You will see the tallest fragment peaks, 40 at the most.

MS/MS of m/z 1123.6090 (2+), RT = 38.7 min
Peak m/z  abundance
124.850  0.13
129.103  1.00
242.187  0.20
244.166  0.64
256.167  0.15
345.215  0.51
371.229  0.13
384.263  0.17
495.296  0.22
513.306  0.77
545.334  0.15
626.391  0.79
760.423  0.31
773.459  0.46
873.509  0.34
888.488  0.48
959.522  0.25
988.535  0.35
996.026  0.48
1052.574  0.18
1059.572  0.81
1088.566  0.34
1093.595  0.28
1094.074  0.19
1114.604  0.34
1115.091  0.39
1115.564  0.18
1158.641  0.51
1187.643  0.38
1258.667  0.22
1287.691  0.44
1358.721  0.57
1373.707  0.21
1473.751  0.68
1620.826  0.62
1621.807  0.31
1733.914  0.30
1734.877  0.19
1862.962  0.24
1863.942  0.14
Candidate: AAIKELFDAEVADINTSITPK 0.99
Calculated mass: 2245.1842 Da | Share of listed intensity explained: 91% | Backbone bonds with an ion: 16 of 20 | From protein: Large ribosomal subunit protein uL23 (rpl23, Q6LX09) | Taxon: Methanococcus maripaludis | Order not fixed by the main ion series: N15-T16, S17-I18, P20-K21
Assignments:
y1-H2O 129.103
y10 1059.572
b6 626.391
b5 513.306
y14 1473.751
y2 244.166
y15 1620.826
y13 1358.721
y3 345.215
y11 1158.641
y18 2+ 996.026
b8 888.488
b7 773.459
y12 1287.691
parent-NH3 2+ 1115.091
b11 1187.643
y9 988.535
b10 1088.566
y8 873.509
parent-H2O 2+ 1114.604
y7 760.423
y16 1733.914
b9 959.522
y17 1862.962
b12 1258.667
b5-H2O 495.296
b13 1373.707
int. IK 242.187
y19 2+ 1052.574
b4 384.263
y5 545.334
b3 256.167
int. IKE 371.229

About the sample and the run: Species in the dataset: Nitratidesulfovibrio vulgaris str. Hildenborough and Methanococcus maripaludis S2. Experimental condition: material: whole cells; medium: CCMA medium, anaerobic, 37 °C; time: stationary phase. Proteolysis was carried out with trypsin. Mass spectrometer Orbitrap Exploris 480, fragmentation HCD.